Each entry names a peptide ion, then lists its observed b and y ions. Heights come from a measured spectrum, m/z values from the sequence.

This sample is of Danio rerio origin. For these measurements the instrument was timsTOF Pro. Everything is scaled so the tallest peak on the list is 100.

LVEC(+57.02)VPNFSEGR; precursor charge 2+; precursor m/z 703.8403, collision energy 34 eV
232.140	100	y2+
342.202	49	b3+
448.215	55	y4+
502.233	46	b4+
601.301	51	b5+
709.326	41	y6+
806.379	68	y7+
905.448	16	y8+
1194.521	29	y10+

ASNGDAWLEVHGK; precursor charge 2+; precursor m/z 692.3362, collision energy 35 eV
204.134	11	y2+
273.119	12	b3+
330.141	15	b4+
341.193	100	y3+
440.262	35	y4+
445.168	35	b5+
516.205	40	b6+
569.304	82	y5+
682.388	100	y6+
702.284	8	b7+
815.368	11	b8+
868.468	52	y7+
939.505	34	y8+
944.411	10	b9+
1043.479	7	b10+
1054.532	14	y9+
1111.553	7	y10+
1180.538	3	b11+
1225.596	6	y11+
1237.560	3	b12+
1312.628	5	y12+

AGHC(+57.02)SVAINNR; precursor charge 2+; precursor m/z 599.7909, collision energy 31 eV
266.125	29	b3+
289.162	69	y2+
403.205	55	y3+
426.155	72	b4+
513.187	76	b5+
516.289	43	y4+
587.326	55	y5+
612.256	100	b6+
683.293	78	b7+
686.394	41	y6+
773.426	53	y7+
796.377	81	b8+
933.457	52	y8+